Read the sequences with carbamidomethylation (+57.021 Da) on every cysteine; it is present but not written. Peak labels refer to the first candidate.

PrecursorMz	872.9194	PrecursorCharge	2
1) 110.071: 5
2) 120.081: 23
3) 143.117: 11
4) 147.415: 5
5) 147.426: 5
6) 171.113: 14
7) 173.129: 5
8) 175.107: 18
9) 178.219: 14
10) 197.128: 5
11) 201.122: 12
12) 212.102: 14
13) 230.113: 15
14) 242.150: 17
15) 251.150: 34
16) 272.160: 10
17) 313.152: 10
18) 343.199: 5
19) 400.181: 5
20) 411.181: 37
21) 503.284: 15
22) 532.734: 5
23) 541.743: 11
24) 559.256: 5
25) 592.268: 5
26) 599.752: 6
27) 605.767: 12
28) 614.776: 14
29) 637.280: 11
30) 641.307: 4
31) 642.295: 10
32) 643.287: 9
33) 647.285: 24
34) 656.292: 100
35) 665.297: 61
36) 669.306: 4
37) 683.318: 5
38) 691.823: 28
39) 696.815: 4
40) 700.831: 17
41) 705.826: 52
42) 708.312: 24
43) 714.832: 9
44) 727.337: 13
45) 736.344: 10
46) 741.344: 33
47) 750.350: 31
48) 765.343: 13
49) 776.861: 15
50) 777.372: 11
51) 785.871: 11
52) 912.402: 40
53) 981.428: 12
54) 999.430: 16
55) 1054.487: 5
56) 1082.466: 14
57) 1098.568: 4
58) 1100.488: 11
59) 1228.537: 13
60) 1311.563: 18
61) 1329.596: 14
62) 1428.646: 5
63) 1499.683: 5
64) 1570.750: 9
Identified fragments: 656.292 is b12-H2O++, 665.297 is b12++, 705.826 is b13-H2O++, 912.402 is b8, 411.181 is b3, 251.150 is b2, 741.344 is b14-H2O++, 750.350 is b14++, 708.312 is b6, 120.081 is imm. F, 175.107 is y2, 1311.563 is b12-H2O, 242.150 is VAA internal, 999.430 is b9, 230.113 is TQ internal, 776.861 is b15-H2O++, 171.113 is VA internal, 1329.596 is b12, 212.102 is TQ-H2O internal, 614.776 is b11++, 1082.466 is b10-H2O, 765.343 is b7, 1228.537 is b11, 201.122 is TV internal, 981.428 is b9-H2O, 605.767 is b11-H2O++, 777.372 is b15-H2O++ M+1, 143.117 is VA-CO internal, 1100.488 is b10, 785.871 is b15++, 637.280 is b5, 541.743 is b10-H2O++, 272.160 is TVA internal, 1570.750 is b15, 714.832 is b13++, 343.199 is TVAA internal, 110.071 is imm. H, 1499.683 is b14, 173.129 is TV-CO internal, 1428.646 is b13
Suggested sequence: LHCPEAGFSTQTVAAVG
Conf.: 99%
Mods: only the fixed ones; Theoretical neutral mass: 1743.8250 Da; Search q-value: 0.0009; Neutral mass: 1743.824 Da; Order taken from the database: L1-H2, P4-E5, V16-G17

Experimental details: The spectra come from Orbitrap Fusion ETD, and fragmentation was by HCD. Material: synthetic peptides.